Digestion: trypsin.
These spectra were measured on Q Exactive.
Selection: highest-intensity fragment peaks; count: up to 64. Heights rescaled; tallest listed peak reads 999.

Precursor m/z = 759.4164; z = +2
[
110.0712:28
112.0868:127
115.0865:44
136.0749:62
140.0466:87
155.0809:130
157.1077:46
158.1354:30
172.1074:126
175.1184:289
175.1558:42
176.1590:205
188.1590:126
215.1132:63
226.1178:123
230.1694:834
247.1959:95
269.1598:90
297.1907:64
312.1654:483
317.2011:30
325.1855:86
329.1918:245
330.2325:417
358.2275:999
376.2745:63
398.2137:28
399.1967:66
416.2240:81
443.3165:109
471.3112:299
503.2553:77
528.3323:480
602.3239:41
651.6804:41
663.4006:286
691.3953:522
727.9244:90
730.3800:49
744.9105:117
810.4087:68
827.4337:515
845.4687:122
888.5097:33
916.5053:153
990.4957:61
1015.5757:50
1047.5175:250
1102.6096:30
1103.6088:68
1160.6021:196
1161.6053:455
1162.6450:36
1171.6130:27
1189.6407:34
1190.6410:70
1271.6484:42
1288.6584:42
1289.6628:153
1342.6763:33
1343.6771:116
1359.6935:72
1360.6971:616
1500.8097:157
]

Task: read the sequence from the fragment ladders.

The precursor sits at m/z 759.4164 with charge 2+, so the neutral mass is 1516.818 Da.

Beginning at water plus a proton (19.018), read the y ions from the C-terminus:
y1 175.1184: +156.1006 = R
y3 329.1918: +154.0734 = a gap, perhaps G + P
y4 416.2240: +87.0322 = S
y5 503.2553: +87.0313 = S
y6 602.3239: +99.0686 = V
y 730.3800: +128.0561 = a gap, perhaps Q, or A + G
y 827.4337: +97.0537 = P
y 990.4957: +163.0620 = Y
y 1047.5175: +57.0218 = G
y 1160.6021: +113.0846 = L/I
Subtract the last y ion from the whole peptide (MH+): 357.22 = Q with the terminal +229.16

Start at 1.007 (a proton) and follow the b series from the N-terminus:
b1 358.2275: +357.2202 = Q with the terminal +229.16
b2 471.3112: +113.0837 = L/I
b3 528.3323: +57.0211 = G
b4 691.3953: +163.0630 = Y
b6 845.4687: +154.0734 = a gap, perhaps G + P
b7 916.5053: +71.0366 = A
b8 1015.5757: +99.0704 = V
b9 1102.6096: +87.0339 = S
b10 1189.6407: +87.0311 = S
Last b -> MH+ - H2O (whole peptide): 310.17 = residues left unassigned

From b 845.4687, y 730.3800 and the neutral mass: 57.02 = G

Partial sequence: (tmt)-QLGYPGAVSS{154.0734}R. Leu and Ile weigh the same, so both are written L.

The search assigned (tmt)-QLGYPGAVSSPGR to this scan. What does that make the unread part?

154.0734: PG, 154.074 by calculation
Total: 1516.820 Da calculated, 1516.818 Da from the precursor.

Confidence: 99%
Annotated peaks:
175.1184  y1 +R
329.1918  y3 +PG
416.2240  y4 +S
503.2553  y5 +S
602.3239  y6 +V
730.3800  y8 +GA
827.4337  y9 +P
990.4957  y10 +Y
1047.5175  y11 +G
1160.6021  y12 +L
358.2275  b1 +(tmt)-Q
471.3112  b2 +L
528.3323  b3 +G
691.3953  b4 +Y
845.4687  b6 +PG
916.5053  b7 +A
1015.5757  b8 +V
1102.6096  b9 +S
1189.6407  b10 +S
157.1077  y1-H2O
215.1132  y2-NH3
312.1654  y3-NH3
398.2137  y4-H2O
399.1967  y4-NH3
810.4087  y9-NH3
330.2325  a1
443.3165  a2
663.4006  a4
888.5097  a7
155.0809  PG internal
226.1178  PGA internal
325.1855  PGAV internal
112.0868  imm(R-NH3)
136.0749  imm(Y)
230.1694  intact tag